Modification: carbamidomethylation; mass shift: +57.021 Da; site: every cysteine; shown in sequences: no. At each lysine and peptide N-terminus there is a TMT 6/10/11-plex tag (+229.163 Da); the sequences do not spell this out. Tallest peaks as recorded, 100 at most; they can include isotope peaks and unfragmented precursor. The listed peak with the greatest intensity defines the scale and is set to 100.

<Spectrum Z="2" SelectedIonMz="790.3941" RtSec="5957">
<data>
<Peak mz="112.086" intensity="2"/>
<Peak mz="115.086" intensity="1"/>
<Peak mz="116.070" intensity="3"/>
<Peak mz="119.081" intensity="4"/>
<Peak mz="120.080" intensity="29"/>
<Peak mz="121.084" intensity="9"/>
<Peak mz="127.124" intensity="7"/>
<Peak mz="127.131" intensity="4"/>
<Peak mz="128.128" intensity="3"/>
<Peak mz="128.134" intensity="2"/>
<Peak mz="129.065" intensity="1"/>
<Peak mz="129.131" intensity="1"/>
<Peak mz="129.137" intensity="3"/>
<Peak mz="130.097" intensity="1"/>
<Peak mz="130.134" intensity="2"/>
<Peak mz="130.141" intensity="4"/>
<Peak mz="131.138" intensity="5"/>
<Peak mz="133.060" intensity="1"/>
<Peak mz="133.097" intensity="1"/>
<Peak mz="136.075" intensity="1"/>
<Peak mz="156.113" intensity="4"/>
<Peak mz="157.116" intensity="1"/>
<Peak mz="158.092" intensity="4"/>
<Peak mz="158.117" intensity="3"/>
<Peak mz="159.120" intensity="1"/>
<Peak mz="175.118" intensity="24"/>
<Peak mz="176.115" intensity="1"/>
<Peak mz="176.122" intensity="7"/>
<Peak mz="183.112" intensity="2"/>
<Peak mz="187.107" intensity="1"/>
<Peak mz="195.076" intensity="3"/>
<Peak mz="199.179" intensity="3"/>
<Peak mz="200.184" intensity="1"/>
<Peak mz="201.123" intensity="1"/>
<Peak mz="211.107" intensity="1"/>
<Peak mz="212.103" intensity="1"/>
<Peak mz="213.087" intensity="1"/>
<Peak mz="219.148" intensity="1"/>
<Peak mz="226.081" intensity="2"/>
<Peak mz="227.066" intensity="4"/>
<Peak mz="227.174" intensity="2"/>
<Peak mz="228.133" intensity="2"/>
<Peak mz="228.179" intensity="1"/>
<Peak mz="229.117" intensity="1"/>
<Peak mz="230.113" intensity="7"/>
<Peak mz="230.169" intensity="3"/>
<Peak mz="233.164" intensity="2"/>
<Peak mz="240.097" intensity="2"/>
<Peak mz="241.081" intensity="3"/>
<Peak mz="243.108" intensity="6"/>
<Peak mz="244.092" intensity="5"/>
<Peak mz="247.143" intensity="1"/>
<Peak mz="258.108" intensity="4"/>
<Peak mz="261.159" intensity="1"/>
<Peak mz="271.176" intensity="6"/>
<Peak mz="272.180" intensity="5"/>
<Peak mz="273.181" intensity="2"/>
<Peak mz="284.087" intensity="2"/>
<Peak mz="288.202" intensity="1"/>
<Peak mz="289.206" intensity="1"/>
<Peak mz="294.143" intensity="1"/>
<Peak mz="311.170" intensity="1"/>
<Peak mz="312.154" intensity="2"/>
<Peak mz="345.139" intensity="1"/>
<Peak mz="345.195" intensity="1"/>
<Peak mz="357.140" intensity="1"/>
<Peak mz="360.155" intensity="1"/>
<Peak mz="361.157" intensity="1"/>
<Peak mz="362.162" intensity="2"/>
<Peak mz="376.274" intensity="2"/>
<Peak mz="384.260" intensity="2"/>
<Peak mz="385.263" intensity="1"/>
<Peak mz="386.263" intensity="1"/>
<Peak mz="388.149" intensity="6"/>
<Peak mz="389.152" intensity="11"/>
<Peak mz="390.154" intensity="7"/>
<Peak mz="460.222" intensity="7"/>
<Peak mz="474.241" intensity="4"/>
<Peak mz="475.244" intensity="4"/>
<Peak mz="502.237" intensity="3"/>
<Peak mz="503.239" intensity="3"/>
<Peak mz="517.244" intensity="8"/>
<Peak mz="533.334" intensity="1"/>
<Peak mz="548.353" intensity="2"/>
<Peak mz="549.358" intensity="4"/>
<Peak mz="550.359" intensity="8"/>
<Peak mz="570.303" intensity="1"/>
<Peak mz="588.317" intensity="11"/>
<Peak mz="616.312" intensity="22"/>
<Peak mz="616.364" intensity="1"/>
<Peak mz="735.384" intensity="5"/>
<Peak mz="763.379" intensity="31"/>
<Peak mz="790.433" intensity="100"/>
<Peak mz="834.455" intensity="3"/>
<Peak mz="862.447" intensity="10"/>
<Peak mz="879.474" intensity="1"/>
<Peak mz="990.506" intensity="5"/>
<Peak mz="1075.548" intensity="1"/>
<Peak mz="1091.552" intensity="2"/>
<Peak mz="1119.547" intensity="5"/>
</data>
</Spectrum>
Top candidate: DDGVFVQEVTQN, high
Calculated monoisotopic mass: 1578.7729 Da
Intensity explained: 38%
Bonds covered: 10 of 11
From protein: Neuroblast differentiation-associated protein AHNAK (AHNAK, Q09666)
Taxon: Homo sapiens
Measured neutral mass: 1578.774 Da
Termini: one end was not made by the enzyme
Order taken from the database: T10-Q11
Peak labels:
120.080 → Imm-F
127.124 → reporter ion
127.131 → reporter ion
128.128 → reporter ion
128.134 → reporter ion
129.131 → reporter ion
129.137 → reporter ion
130.134 → reporter ion
130.141 → reporter ion
131.138 → reporter ion
133.060 → y1
230.169 → whole tag
243.108 → y2-H2O
244.092 → y2-NH3
345.139 → y3-NH3
345.195 → b1
362.162 → y3
460.222 → b2
517.244 → b3
588.317 → a4
616.312 → b4
735.384 → a5
763.379 → b5
834.455 → a6
862.447 → b6
990.506 → b7
1091.552 → a8
1119.547 → b8

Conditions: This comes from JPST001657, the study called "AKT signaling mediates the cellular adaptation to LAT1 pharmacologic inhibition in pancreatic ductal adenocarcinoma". Sample organism: Homo sapiens. Digestion of the proteins employed trypsin. Instrument of acquisition: Q Exactive.